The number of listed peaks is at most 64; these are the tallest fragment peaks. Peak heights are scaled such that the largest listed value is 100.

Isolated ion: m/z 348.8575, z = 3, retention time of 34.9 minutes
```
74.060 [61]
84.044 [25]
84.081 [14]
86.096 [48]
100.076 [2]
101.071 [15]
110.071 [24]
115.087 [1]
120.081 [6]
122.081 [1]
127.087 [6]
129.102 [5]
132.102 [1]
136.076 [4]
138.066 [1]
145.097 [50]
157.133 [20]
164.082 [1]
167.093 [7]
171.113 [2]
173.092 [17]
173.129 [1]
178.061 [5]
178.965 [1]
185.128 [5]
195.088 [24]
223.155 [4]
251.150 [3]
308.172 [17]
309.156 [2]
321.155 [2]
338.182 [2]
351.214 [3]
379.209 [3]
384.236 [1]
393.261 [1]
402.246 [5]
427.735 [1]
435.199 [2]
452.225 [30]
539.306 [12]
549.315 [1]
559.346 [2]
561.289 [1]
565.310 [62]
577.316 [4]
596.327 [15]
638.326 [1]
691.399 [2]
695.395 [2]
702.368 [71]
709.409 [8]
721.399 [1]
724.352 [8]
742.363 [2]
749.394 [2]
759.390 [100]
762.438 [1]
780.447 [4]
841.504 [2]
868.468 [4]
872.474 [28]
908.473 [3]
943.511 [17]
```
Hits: {"TAIGHINRY": "firm"}
Mods: none
Chemical formula: C46H73N15O13
Mass error: -0.5 ppm
Bonds covered: 7 of 8
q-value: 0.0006
Protein: Endoribonuclease Dicer (DICER1, Q9UPY3)
Protein positions: 629-637
Precursor neutral mass: 1043.551 Da
Order not fixed by the main ion series: R8-Y9
Explained peaks:
759.390,y6
702.368,y5
565.310,y4
74.060,a1
145.097,a2
86.096,immonium L/I
452.225,y3
872.474,y7
110.071,immonium H
195.088,internal GH
157.133,internal AI-CO
943.511,y8
173.092,b2
308.172,internal IGH
167.093,internal GH-CO
185.128,internal AI
223.155,internal HI-CO
136.076,immonium Y
379.209,internal AIGH
251.150,internal HI
742.363,y6-NH3
338.182,y2
171.113,internal IG
435.199,y3-NH3
321.155,y2-NH3
384.236,internal INR

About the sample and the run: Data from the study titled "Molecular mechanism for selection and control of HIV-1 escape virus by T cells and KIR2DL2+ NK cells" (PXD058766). The study covers Homo sapiens and Human immunodeficiency virus 1. Experimental condition: strain: CD4.221-C*12:02; material: B lymphoblastoid cells; treatment: HIV-1 NL4-3 PolV472A infection; genotype: virus Pol V472A mutant; time: 3 days post infection; extract: HLA class I peptides (W6/32 immunoprecipitation); fraction: even fraction pool. Note that the peptides were measured with no protease digestion. The mass spectrometer was Q Exactive HF.